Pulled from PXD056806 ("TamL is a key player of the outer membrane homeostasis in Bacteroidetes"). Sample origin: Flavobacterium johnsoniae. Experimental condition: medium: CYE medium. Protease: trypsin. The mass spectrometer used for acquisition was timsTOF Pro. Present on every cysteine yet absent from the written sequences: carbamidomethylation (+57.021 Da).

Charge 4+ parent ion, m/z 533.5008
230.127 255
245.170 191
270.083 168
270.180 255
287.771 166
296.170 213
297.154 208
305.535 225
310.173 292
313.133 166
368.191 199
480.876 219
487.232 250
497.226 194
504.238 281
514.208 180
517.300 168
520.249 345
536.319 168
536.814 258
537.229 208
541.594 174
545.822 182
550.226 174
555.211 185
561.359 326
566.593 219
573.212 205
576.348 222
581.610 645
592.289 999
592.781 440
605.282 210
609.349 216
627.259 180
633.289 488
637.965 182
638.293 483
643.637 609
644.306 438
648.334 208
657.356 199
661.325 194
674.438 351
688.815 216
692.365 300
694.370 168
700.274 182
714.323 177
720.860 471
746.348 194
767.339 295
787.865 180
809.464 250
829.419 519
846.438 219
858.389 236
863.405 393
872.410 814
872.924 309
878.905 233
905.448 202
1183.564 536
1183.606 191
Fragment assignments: 310.17 -> y2, 297.15 -> y5++, 692.37 -> y6, 829.42 -> y7, 1183.56 -> y10, 592.29 -> y10++, 720.86 -> y12++, 581.61 -> y15+++, 643.64 -> y16+++, 863.41 -> y15-NH3++
Peptide call: MAWGNMEKPEQHVGPEYK [probable]
Modifications: none | Calculated mass: 2129.9663 Da | Backbone bonds with an ion: 8 of 17 | Source protein: CarboxypepD_reg-like domain-containing protein (SAMN05444388_11198, A0A1M5TEN5) | Position in protein: 762-779 | Protein's organism: Flavobacterium johnsoniae